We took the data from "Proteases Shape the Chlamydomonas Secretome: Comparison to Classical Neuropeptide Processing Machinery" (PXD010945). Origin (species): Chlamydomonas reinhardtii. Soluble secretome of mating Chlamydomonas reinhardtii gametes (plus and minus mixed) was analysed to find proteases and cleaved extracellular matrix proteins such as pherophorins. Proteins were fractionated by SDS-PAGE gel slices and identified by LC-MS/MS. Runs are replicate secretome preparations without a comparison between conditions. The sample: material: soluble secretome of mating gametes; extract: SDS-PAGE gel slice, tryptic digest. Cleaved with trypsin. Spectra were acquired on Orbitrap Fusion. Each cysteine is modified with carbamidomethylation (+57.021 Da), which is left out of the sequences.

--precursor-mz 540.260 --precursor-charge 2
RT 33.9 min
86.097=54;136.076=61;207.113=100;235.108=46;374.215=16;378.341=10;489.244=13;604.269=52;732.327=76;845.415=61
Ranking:
* AYLQDDQAR | very high
Calculated mass: 1078.5043 Da
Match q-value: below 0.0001
Protein match: FAS1 domain-containing protein (CHLRE_16g687854v5, A0A2K3CW58)
Residues: 285-293
Organism: Chlamydomonas reinhardtii
Neutral mass: 1078.505 Da
Residues whose order the peaks leave open: A1-Y2, Q7-R9
Ions assigned:
86.097 imm. L/I
136.076 imm. Y
207.113 a2
235.108 b2
374.215 y3
489.244 y4
604.269 y5
732.327 y6
845.415 y7